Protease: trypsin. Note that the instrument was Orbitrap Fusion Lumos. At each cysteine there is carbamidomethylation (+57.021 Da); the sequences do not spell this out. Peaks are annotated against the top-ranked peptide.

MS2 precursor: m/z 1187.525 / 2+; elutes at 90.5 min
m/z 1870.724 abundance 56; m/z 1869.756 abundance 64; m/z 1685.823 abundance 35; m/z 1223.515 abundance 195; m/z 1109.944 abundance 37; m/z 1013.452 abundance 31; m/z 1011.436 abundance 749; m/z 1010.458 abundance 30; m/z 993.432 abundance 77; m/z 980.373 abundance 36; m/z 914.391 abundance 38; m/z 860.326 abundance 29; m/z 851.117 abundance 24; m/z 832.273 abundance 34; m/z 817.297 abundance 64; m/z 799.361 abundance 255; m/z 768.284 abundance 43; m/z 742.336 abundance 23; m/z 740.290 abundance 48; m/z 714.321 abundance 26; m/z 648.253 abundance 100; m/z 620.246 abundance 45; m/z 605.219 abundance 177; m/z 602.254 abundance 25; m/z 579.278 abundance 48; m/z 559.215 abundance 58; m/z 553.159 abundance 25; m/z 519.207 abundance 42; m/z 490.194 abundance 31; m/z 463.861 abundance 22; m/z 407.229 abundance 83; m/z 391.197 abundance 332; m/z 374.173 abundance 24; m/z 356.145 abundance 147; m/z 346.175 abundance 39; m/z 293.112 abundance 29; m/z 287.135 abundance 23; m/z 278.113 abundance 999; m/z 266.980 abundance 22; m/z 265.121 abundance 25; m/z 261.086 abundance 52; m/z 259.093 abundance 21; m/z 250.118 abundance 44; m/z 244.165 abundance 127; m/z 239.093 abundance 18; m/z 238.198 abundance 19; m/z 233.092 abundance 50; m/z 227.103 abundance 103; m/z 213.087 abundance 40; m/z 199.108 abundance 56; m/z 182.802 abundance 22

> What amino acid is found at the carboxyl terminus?
Lysine (K).

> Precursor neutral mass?
A neutral mass of 2373.035 Da follows from (m/z − 1.00728) × 2.

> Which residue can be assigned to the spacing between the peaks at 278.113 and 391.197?
A gap of 113.084 fits leucine or isoleucine (L/I), residue mass 113.084.

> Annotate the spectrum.
244.165 = y2 +PK; 407.229 = y3 +Y; 579.278 = y5 +GD; 742.336 = y6 +Y; 799.361 = y7 +G; 914.391 = y8 +N(+0.98); 1011.436 = y9 +P; 1223.515 = y11 +PD; 278.113 = b2 +YN; 391.197 = b3 +L; 993.432 = y9-H2O; 261.086 = b2-NH3; 374.173 = b3-NH3; 250.118 = a2; 199.108 = internal PE-CO; 213.087 = internal PD; 227.103 = internal PE; 259.093 = internal EE; 293.112 = internal EY; 356.145 = internal PEE; 490.194 = internal PN(+0.98)GYG; 519.207 = internal PEEY; 605.219 = internal PN(+0.98)GYGD; 648.253 = internal PEEYE

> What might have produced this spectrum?
1. YNLLPEEYEPDPN(+0.98)GYGDYPK (99%)

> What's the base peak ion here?
The peak at m/z 278.113 is the ion b2, which here means the first 2 residues (YN), charge 1+.

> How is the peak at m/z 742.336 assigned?
The m/z 742.336 peak is y6, meaning the last 6 residues (YGDYPK), charge 1+.

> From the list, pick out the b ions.
b2 and b3.